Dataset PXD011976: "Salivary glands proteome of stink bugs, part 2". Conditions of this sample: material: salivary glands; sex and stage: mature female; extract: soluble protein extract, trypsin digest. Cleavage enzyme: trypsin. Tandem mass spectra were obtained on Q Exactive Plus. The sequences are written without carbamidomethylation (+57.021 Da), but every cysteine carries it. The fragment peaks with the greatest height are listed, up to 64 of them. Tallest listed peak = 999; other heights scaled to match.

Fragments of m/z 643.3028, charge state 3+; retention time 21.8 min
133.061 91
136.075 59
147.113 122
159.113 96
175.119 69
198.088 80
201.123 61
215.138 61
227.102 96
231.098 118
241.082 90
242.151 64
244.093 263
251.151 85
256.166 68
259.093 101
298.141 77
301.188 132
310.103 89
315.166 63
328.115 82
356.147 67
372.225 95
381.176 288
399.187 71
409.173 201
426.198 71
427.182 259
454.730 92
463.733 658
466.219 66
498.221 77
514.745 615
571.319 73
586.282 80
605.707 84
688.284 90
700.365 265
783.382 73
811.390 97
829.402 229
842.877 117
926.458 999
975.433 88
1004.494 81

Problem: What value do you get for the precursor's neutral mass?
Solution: Mass (neutral) 1926.887 Da, computed as (m/z − 1.00728) × 3.

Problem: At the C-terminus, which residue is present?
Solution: K = lysine.

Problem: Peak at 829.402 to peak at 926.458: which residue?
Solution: The interval measures 97.056 and matches proline (P), residue mass 97.053.

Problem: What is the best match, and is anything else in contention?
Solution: EESVAGDVTNPEEQAAGPK
Estimated probability: 0.99

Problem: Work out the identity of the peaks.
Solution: 926.458 = y(9), 463.733 = y(9)++, 700.365 = y(7), 244.093 = internal AGD, 427.182 = b(4)-H2O, 829.402 = y(8), 301.188 = y(3), 147.113 = y(1), 231.098 = a(2), 259.093 = b(2), 811.390 = y(8)-H2O, 227.102 = internal PE, 372.225 = y(4), 454.730 = y(9)-H2O++, 241.082 = b(2)-H2O, 688.284 = b(7), 328.115 = b(3)-H2O, 498.221 = b(5)-H2O, 783.382 = y(16)-NH3++, 571.319 = y(6), 356.147 = internal PEE, 315.166 = internal VTN, 201.123 = internal VT

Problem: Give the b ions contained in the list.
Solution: b2 and b7.

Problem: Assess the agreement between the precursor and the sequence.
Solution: The m/z should be 643.3008 in theory, so the error is +3.1 ppm.

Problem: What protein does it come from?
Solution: DRBM domain-containing protein (NEZAVI_LOCUS9285, A0A9P0HDN6), residues 295 to 313.

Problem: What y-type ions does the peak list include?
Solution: y1, y3, y4, y6, y7, y8 and y9.